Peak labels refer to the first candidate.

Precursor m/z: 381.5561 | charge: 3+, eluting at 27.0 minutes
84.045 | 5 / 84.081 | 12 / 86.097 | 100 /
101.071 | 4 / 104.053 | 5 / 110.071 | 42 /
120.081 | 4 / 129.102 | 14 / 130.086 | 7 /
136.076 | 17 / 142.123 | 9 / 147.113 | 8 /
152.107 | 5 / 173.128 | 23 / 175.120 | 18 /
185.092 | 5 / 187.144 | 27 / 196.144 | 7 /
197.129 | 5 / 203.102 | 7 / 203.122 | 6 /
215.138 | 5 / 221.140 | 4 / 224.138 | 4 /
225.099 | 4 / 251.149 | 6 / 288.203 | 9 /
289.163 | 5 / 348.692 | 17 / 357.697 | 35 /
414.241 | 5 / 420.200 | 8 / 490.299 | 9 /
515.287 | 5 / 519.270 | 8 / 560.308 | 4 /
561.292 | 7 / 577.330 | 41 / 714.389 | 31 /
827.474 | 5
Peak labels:
| m/z | ion |
|---|---|
| 175.120 | y1 |
| 288.203 | y2 |
| 490.299 | y4 |
| 577.330 | y5 |
| 714.389 | y6 |
| 357.697 | y6²⁺ |
| 827.474 | y7 |
| 414.241 | y7²⁺ |
| 515.287 | y9²⁺ |
| 215.138 | b2 |
| 560.308 | y5-NH3 |
| 348.692 | y6-H2O²⁺ |
| 197.129 | b2-H2O |
| 187.144 | a2 |
| 185.092 | int. TT-H2O |
| 203.102 | int. TT |
| 225.099 | int. HS |
| 251.149 | int. IH |
| 86.097 | immonium L/I |
| 110.071 | immonium H |
Suggested sequence: LTTIHSTTLR
Conf.: 0.99
Competing matches: nothing close
Mods: none | Chemical formula: C49H87N15O16 | Precursor mass error: +0.8 ppm | Share of listed intensity explained: 70% | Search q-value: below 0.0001 | Species: Dreissena polymorpha | Precursor neutral mass: 1141.646 Da | Order not fixed by the main ion series: none

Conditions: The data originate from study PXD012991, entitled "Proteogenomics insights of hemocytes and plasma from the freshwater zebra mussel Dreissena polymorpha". Species sampled: Dreissena polymorpha. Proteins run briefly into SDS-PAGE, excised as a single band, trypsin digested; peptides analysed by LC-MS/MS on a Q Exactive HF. Peptides were generated by digestion with trypsin.